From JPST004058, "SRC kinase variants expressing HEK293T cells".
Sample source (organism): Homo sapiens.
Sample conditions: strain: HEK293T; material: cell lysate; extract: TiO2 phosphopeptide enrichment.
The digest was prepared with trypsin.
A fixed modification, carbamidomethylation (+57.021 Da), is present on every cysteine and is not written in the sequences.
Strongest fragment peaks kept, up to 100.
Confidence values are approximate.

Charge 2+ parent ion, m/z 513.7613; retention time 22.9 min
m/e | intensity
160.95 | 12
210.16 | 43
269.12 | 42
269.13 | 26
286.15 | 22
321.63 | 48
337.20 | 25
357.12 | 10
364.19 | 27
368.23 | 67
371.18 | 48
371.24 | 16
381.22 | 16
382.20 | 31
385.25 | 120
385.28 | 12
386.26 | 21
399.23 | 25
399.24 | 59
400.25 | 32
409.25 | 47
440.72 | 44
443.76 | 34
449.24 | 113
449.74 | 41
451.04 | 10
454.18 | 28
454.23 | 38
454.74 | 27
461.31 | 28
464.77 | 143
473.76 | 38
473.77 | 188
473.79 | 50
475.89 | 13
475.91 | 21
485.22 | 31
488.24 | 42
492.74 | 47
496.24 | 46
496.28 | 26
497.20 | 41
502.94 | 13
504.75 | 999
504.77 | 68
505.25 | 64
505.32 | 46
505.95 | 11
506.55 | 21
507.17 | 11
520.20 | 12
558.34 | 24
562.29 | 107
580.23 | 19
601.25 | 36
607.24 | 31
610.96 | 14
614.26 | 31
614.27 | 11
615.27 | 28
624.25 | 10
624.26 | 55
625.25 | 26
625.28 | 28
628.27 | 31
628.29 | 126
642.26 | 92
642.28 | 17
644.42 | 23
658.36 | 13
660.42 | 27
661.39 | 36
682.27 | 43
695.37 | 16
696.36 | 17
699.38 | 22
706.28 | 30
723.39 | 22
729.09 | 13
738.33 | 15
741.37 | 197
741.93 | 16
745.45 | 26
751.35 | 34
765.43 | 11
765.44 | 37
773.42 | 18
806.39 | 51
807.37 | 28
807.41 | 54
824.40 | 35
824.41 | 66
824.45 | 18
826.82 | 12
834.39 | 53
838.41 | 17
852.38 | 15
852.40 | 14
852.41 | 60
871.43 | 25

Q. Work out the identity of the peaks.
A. [(385.25, "y3 +PLR"), (628.29, "y4 +Y[Phospho]"), (741.37, "y5 +L"), (371.18, "y5²⁺"), (449.24, "y6²⁺ +R"), (286.15, "b2 +ER"), (399.24, "b3 +L"), (642.26, "b4 +Y[Phospho]"), (321.63, "b4²⁺"), (852.40, "b6 +PL"), (368.23, "y3-NH3"), (440.72, "y6-NH3²⁺"), (269.12, "b2-NH3"), (382.20, "b3-NH3"), (624.25, "b4-H2O"), (834.39, "b6-H2O"), (371.24, "a3"), (614.26, "a4"), (464.77, "precursor-H3PO4²⁺"), (504.75, "precursor-H2O²⁺"), (505.25, "precursor-NH3²⁺")]

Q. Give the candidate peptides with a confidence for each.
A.
* ERLY[Phospho]PLR (99%)

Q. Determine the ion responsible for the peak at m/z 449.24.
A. The identity of the m/z 449.24 peak is y6²⁺: the last 6 residues (RLYPLR), charge 2+.